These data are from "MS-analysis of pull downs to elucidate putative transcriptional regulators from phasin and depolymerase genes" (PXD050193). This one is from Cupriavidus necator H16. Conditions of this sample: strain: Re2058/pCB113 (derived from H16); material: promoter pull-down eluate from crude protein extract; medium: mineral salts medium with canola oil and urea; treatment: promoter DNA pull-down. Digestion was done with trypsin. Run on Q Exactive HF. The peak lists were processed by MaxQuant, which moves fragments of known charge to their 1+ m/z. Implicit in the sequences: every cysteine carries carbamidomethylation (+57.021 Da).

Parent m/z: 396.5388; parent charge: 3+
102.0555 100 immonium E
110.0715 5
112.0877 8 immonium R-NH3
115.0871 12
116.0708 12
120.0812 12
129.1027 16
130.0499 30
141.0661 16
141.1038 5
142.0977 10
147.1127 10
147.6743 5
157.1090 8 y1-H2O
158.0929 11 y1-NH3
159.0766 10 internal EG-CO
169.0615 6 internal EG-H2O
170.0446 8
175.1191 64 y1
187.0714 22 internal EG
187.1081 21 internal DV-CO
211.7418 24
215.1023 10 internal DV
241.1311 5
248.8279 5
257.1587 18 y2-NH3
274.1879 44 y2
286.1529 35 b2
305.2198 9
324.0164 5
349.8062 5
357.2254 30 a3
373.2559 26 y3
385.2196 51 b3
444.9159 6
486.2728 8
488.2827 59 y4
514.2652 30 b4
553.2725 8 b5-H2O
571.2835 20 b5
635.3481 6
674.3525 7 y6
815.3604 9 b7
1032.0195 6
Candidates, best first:
- REVEGEDVVR (0.99)
Calculated mass: 1186.5942 Da | Explained intensity: 73% | Backbone bonds with an ion: 8 of 9 | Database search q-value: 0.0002 | Source protein: UvrABC system protein A (uvrA2, Q0K0W6)